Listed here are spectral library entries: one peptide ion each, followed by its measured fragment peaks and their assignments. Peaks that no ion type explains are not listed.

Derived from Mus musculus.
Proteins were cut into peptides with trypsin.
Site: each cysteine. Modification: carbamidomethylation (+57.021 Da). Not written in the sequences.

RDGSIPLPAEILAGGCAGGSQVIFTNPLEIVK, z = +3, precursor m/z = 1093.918
> 129.103:8 = y1-H2O
> 147.113:13 = y1
> 183.149:10 = int. IP-CO
> 211.144:10 = int. IP
> 246.182:10 = y2
> 298.140:28 = int. PAE
> 340.187:11 = int. PLE
> 359.265:12 = y3
> 411.224:13 = int. LPAE
> 453.271:9 = int. PLEI
> 488.309:10 = y4
> 501.278:22 = a5
> 518.774:26 = b10²⁺
> 529.273:70 = b5
> 575.317:27 = b11²⁺
> 631.860:10 = b12²⁺
> 698.445:42 = y6
> 711.414:22 = a7
> 739.409:100 = b7
> 812.492:23 = y7
> 907.494:11 = b9
> 913.538:30 = y8
> 1036.542:47 = b10
> 1060.603:64 = y9
> 1149.626:33 = b11
> 1173.689:60 = y10
> 1262.707:27 = b12
> 1272.757:26 = y11
> 1333.749:29 = b13
> 1390.769:11 = b14
> 1400.820:9 = y12
> 1544.874:8 = y14
> 1601.891:16 = y15
Match confidence: very strong

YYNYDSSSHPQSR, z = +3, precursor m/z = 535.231
> 110.072:11 = Imm-H
> 136.076:100 = Imm-Y
> 175.119:11 = y1
> 250.118:10 = int. YN-CO
> 262.149:4 = y2
> 278.114:8 = int. YN
> 299.139:30 = a2
> 327.131:4 = b2
> 393.139:2 = int. NYD
> 443.210:4 = y8²⁺
> 487.260:35 = y4
> 500.723:3 = y9²⁺
> 582.253:4 = y10²⁺
> 624.315:6 = y5
> 639.274:5 = y11²⁺
> 711.348:4 = y6
> 798.378:4 = y7
> 885.416:8 = y8
> 1000.440:11 = y9
Match confidence: very strong

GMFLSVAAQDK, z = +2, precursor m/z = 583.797
> 120.081:100 = Imm-F
> 129.102:26 = y1-H2O
> 130.086:7 = y1-NH3
> 147.113:13 = y1
> 161.074:17 = a2
> 189.069:18 = b2
> 201.123:8 = int. LS
> 233.165:19 = int. FL-CO
> 244.093:6 = int. QD
> 261.159:9 = int. FL
> 262.138:8 = y2
> 336.137:23 = b3
> 372.186:6 = y3-H2O
> 373.171:7 = y3-NH3
> 390.198:7 = y3
> 461.234:19 = y4
> 532.273:24 = y5
> 574.788:7 = precursor-H2O²⁺
> 631.339:14 = y6
> 718.373:57 = y7
> 831.456:23 = y8
> 978.523:8 = y9
Match confidence: very strong

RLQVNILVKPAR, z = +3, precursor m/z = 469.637
> 175.119:44 = y1
> 306.185:16 = b5²⁺
> 342.232:11 = y6²⁺
> 343.208:66 = y3
> 398.251:25 = b3
> 471.303:48 = y4
> 497.319:17 = b4
> 570.372:100 = y5
> 611.362:86 = b5
> 683.455:48 = y6
> 696.452:26 = a6
> 724.445:65 = b6
> 837.530:19 = b7
Match confidence: very strong